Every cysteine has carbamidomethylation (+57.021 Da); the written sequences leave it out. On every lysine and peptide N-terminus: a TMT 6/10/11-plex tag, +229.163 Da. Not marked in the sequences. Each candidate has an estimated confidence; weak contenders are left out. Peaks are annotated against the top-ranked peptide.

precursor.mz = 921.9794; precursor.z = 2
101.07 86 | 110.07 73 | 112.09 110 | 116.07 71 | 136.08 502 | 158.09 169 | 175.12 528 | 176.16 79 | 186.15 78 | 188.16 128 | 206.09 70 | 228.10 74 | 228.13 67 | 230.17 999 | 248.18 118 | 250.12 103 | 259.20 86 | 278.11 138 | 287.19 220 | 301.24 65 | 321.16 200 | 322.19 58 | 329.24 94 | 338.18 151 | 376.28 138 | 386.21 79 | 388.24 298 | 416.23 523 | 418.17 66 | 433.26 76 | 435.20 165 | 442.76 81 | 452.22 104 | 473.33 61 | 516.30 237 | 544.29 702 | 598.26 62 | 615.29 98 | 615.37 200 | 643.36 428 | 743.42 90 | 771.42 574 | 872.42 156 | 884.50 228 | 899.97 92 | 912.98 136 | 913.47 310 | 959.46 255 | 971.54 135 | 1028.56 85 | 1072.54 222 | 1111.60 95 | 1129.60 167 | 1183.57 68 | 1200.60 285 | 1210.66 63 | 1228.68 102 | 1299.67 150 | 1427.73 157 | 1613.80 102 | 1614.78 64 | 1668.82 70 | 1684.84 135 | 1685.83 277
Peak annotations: imm(Q) at 101.07; imm(R-NH3) at 112.09; imm(Y) at 136.08; y1-NH3 at 158.09; y1 at 175.12; QV internal at 228.13; intact tag at 230.17; YN-CO internal at 250.12; a1 at 259.20; YN internal at 278.11; b1 at 287.19; y2-NH3 at 321.16; y2 at 338.18; a2 at 388.24; b2 at 416.23; y3-NH3 at 435.20; y3 at 452.22; a3 at 516.30; b3 at 544.29; y4-NH3 at 598.26; y4 at 615.29; a4 at 615.37; b4 at 643.36; a5 at 743.42; b5 at 771.42; y7 at 872.42; b6 at 884.50; precursor-H2O(2+) at 912.98; precursor-NH3(2+) at 913.47; y8 at 959.46; b7 at 971.54; b8 at 1028.56; y9 at 1072.54; b9-H2O at 1111.60; b9 at 1129.60; y10-NH3 at 1183.57; y10 at 1200.60; b10-H2O at 1210.66; b10 at 1228.68; y11 at 1299.67; y12 at 1427.73
Assignment: GEQVQLSGTVYNYR (0.99)
Modifications: only the fixed ones
Formula: C78[13C]4H128N21[15N]O26
Theoretical neutral mass: 1841.9475 Da
Precursor mass error: -1.7 ppm
Bond coverage: 13 of 13
Measured neutral mass: 1841.944 Da
Residues the ladder does not order: none

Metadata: Sample species: Bos taurus. The sample: material: serum. Digestion of the proteins employed trypsin. Spectra were acquired on Q Exactive.